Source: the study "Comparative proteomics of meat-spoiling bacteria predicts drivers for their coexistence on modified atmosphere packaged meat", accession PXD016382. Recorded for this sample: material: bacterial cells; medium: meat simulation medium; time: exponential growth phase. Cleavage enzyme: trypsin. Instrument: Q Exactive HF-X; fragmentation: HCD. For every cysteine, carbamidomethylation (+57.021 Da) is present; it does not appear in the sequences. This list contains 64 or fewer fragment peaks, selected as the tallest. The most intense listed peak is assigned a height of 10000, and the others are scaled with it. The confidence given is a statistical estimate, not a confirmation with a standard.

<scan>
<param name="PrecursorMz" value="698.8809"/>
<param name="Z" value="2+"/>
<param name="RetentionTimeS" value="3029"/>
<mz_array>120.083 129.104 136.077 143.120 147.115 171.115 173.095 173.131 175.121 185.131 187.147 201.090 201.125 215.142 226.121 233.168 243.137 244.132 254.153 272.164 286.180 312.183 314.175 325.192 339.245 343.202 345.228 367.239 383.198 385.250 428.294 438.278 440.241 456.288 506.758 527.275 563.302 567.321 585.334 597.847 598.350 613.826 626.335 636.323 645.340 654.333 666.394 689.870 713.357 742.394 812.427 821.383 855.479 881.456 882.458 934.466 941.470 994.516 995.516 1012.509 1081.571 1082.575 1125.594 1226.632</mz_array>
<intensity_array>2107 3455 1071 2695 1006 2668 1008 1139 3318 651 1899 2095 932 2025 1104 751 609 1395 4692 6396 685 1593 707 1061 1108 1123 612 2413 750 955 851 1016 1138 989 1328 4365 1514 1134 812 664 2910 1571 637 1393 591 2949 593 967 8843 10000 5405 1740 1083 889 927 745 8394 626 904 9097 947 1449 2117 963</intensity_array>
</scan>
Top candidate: GLTLAEVWSQHR (confident, 99%)
Molecular formula: C62H97N19O18
Error: +15.3 ppm
Intensity explained: 64%
Source protein: Mannose-6-phosphate isomerase (manA, A0AAW8R8Z0)
Protein positions: 57-68
Measured neutral mass: 1395.747 Da
Order not fixed by the main ion series: G1-L2
Annotation: 143.120 is a_2 | 171.115 is b_2 | 173.095 is internal AE-CO | 175.121 is y_1 | 185.131 is internal LA | 187.147 is internal LT-CO | 201.090 is internal AE | 215.142 is internal LT | 254.153 is b_3-H2O | 272.164 is b_3 | 286.180 is internal TLA | 312.183 is y_2 | 314.175 is internal LAE | 367.239 is b_4-H2O | 385.250 is b_4 | 428.294 is a_5 | 438.278 is b_5-H2O | 440.241 is y_3 | 456.288 is b_5 | 506.758 is y_8++ | 527.275 is y_4 | 563.302 is y_9++ | 567.321 is b_6-H2O | 585.334 is b_6 | 613.826 is y_10++ | 666.394 is b_7-H2O | 689.870 is prec-H2O++ | 713.357 is y_5 | 812.427 is y_6 | 941.470 is y_7 | 1012.509 is y_8 | 1125.594 is y_9